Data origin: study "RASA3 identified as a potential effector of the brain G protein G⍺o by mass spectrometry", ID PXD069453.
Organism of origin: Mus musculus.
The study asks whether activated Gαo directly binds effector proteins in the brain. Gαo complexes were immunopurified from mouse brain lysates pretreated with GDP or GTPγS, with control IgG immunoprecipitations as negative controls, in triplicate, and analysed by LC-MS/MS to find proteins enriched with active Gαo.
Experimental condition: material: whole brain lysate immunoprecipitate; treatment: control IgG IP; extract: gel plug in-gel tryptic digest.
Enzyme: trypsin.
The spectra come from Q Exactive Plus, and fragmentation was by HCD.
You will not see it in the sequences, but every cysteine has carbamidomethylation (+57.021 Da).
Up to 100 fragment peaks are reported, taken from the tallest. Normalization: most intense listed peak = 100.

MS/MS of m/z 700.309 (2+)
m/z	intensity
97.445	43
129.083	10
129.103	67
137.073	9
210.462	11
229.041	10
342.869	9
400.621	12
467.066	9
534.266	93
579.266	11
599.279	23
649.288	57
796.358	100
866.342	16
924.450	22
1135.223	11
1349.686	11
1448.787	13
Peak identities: 534.27 [y5]; 599.28 [y11^2+]; 649.29 [y6]; 796.36 [y7]; 866.34 [b8]; 924.45 [y8]
What it could be:
* SDSGEKFN[Deamidated]GSSQR - very likely, 90%
Elemental formula: C55H86N18O25; Bond coverage: 5 of 12; From protein: Ankyrin-2 (Ank2, Q8C8R3); Location: 10-22; Protein's organism: Mus musculus; Order not fixed by the main ion series: S1-D2, S3-E5, G9-R13